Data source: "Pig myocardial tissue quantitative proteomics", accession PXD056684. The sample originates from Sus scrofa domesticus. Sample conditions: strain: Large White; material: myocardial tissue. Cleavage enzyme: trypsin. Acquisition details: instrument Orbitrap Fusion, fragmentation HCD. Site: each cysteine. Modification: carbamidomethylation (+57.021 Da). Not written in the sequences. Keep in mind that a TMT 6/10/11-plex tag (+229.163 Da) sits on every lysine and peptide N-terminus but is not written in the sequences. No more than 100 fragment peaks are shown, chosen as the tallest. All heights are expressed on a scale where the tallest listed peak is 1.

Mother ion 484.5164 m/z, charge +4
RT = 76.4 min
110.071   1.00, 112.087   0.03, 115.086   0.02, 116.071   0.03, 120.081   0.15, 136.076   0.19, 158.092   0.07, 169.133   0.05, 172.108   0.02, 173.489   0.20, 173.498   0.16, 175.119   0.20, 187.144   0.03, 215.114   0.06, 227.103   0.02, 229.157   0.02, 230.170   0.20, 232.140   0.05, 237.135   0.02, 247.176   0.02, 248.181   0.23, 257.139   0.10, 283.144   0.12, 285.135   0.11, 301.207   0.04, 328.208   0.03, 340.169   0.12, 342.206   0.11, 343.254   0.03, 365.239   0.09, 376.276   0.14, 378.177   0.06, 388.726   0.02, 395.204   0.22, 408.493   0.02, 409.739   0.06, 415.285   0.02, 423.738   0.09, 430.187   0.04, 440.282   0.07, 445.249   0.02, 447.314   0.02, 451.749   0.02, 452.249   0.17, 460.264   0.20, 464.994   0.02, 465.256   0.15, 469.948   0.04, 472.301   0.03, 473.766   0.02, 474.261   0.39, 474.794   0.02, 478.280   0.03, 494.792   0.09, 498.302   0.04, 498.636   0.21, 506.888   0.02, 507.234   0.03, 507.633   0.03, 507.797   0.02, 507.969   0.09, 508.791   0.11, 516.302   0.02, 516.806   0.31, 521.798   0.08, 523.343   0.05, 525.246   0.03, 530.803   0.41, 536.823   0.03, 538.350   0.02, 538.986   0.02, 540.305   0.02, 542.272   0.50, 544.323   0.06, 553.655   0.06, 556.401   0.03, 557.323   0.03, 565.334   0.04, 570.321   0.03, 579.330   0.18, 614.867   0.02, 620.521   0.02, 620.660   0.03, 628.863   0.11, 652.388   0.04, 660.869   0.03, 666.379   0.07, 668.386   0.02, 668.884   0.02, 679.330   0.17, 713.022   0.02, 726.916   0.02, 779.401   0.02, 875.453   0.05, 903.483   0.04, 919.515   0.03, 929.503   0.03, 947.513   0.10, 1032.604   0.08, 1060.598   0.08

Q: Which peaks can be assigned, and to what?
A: 110.07 imm. H; 112.09 imm. R-NH3; 120.08 imm. F; 136.08 imm. Y; 158.09 y1-NH3; 175.12 y1; 215.11 y2-NH3; 227.10 internal-PE; 229.16 b2^2; 230.17 intact tag; 232.14 y2; 237.14 internal-VH; 257.14 internal-HF-CO; 285.14 internal-HF; 301.21 b1; 340.17 y5^2; 342.21 b4^2; 378.18 y3-NH3; 395.20 y3; 423.74 b5^2; 440.28 b2-NH3; 474.26 b6^2; 521.80 b7-H2O^2; 525.25 y4-NH3; 530.80 b7^2; 542.27 y4; 570.32 b8-H2O^2; 579.33 b8^2; 628.86 b9^2; 666.38 b4-NH3; 679.33 y5; 875.45 y7; 919.52 a6; 929.50 b6-H2O; 947.51 b6; 1032.60 a7; 1060.60 b7

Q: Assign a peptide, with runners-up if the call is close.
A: ARPEYTLPVHFYGR - 0.99

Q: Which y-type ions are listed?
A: y1, y2, y3, y4, y5 and y7.

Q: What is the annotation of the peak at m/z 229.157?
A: m/z 229.157: b2^2, the first 2 residues (AR), charge 2+.

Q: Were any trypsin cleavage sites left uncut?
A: Zero.

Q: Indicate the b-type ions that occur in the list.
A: b1, b2, b4, b5, b6, b7, b8 and b9.